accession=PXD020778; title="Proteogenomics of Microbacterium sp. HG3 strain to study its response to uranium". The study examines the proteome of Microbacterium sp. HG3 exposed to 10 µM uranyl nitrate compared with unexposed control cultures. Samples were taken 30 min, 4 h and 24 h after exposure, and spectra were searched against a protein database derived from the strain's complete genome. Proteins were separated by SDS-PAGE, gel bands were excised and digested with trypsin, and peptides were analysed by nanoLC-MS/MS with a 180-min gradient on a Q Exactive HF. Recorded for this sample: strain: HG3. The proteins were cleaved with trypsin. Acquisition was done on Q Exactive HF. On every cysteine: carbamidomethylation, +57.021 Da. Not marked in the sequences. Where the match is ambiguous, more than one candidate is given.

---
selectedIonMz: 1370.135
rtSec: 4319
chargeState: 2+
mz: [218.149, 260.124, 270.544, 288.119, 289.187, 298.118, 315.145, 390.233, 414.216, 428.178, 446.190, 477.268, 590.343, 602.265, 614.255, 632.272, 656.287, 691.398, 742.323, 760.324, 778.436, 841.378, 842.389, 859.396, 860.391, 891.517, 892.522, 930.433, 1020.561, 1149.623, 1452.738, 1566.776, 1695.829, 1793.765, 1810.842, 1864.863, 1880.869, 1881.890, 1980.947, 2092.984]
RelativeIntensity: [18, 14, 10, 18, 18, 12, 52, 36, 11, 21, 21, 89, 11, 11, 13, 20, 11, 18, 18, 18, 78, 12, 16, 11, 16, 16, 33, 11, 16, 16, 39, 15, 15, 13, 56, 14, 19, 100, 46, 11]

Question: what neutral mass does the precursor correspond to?
2738.255 Da, from (m/z − 1.00728) × 2.

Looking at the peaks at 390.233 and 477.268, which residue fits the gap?
Spacing 87.035 -> serine (S), residue mass 87.032.

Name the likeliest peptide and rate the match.
SATGEWQVADENSTDQEISTLSTAAK 0.99

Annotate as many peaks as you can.
y5 477.27 | y8 778.44 | int WQ 315.15 | y4 390.23 | b5-H2O 428.18 | b5 446.19 | b6 632.27 | y18 1880.87 | y7 691.40 | int TGE 288.12 | y2 218.15 | y3 289.19 | b7 760.32 | b7-H2O 742.32 | y9 891.52 | y10 1020.56 | b3 260.12 | b6-H2O 614.26 | b8-H2O 841.38 | y6 590.34 | b9 930.43 | int WQV 414.22 | b8 859.40

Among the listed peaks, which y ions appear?
y2, y3, y4, y5, y6, y7, y8, y9, y10 and y18.